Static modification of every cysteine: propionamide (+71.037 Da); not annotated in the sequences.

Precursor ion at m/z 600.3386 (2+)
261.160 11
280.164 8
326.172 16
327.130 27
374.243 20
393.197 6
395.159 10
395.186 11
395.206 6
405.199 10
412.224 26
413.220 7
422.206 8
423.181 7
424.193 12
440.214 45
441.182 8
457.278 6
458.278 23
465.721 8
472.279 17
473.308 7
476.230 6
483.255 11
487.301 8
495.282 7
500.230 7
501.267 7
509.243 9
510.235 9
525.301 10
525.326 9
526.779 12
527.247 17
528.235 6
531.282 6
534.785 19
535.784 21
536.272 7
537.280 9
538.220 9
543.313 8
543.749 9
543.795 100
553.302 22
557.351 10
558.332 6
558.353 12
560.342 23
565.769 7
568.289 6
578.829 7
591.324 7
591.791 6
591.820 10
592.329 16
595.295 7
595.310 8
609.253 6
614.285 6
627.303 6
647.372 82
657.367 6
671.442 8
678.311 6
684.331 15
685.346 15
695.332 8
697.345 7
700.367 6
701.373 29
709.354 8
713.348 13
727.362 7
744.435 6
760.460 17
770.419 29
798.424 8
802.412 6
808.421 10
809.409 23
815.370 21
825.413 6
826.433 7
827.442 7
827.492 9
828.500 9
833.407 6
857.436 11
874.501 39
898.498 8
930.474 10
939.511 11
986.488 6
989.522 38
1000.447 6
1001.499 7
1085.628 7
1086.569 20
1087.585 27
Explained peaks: 261.160 -> y2 +NK | 374.243 -> y3 +L | 473.308 -> y4 +V | 560.342 -> y5 +S | 647.372 -> y6 +S | 760.460 -> y7 +I | 874.501 -> y8 +N | 989.522 -> y9 +D | 1086.569 -> y10 +P | 543.795 -> y10^2 | 326.172 -> b3 +LPD | 440.214 -> b4 +N | 553.302 -> b5 +I | 727.362 -> b7 +SS | 826.433 -> b8 +V | 939.511 -> b9 +L | 543.313 -> y5-NH3 | 534.785 -> y10-H2O^2 | 422.206 -> b4-H2O | 536.272 -> b5-NH3 | 709.354 -> b7-H2O | 808.421 -> b8-H2O | 809.409 -> b8-NH3 | 525.301 -> a5 | 591.324 -> precursor-H2O^2 | 591.820 -> precursor-NH3^2 | 327.130 -> internal-PDN | 527.247 -> internal-PDNIS | 827.442 -> b8 isotope
Possible peptides:
- LPDNISSVLNK (99%)
PTMs: none
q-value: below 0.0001
Taxon: Homo sapiens
Neutral mass: 1198.663 Da
Specificity: one end was not made by the enzyme
Order taken from the database: N10-K11

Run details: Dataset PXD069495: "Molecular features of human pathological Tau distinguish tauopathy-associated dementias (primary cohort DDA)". The sample under study is from Homo sapiens. Conditions of this sample: material: cerebral cortex; clinical group: Alzheimer disease; extract: sarkosyl-insoluble fraction. Proteolysis: trypsin. Spectra were acquired on timsTOF Pro.